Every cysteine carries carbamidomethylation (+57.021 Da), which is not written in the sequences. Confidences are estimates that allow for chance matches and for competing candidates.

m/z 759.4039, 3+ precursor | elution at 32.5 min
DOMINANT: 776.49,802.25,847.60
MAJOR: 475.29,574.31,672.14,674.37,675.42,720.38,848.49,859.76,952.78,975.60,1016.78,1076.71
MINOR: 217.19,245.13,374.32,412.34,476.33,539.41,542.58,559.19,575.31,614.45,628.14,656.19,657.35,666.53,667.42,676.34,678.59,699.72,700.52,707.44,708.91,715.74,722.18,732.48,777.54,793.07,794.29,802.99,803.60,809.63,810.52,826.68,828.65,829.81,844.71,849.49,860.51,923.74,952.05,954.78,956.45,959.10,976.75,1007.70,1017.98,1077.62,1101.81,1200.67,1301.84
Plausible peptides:
#1 LMEGKDPATTGVTKATTVGGVSR (prob. 0.99)
Mods: none; Chemical formula: C95H166N28O34S; Error: +2.5 ppm; Matched intensity: 58%; From protein: Tubulin polymerization promoting protein family member 2 (TPPP2, A0A8D0QLY7); Residues: 97-119; Organism: Sus scrofa; Measured neutral mass: 2275.190 Da; Residues the ladder does not order: L1-M2, P7-V12, G19-R23
Ion assignments:
a2: 217.19
b2: 245.13
b3: 374.32
y5: 475.29
b5: 559.19
y6: 574.31
y6 M+1: 575.31
b6: 674.37
y7: 675.42
y7 M+1: 676.34
y15-H2O++: 708.91
y8: 776.49
y8 M+1: 777.54
y17++: 802.25
y9: 847.60
y9 M+1: 848.49
y18++: 859.76
y19++: 923.74
y20++: 952.05
y10: 975.60
y10 M+1: 976.75
y21++: 1016.78
y11: 1076.71
y11 M+1: 1077.62
b12: 1200.67

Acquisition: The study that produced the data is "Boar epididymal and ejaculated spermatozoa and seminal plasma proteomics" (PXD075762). The biological material was derived from Sus scrofa domesticus. Conditions of this sample: strain: Pietrain; material: ejaculated spermatozoa; health: mature fertile; fraction: gel band 16; extract: SDS extraction, SDS-PAGE in-gel tryptic digest. Cleaved with trypsin. Which instrument and fragmentation? LTQ Orbitrap Velos and CID. The fragment scans are low resolution (about ±0.5 m/z).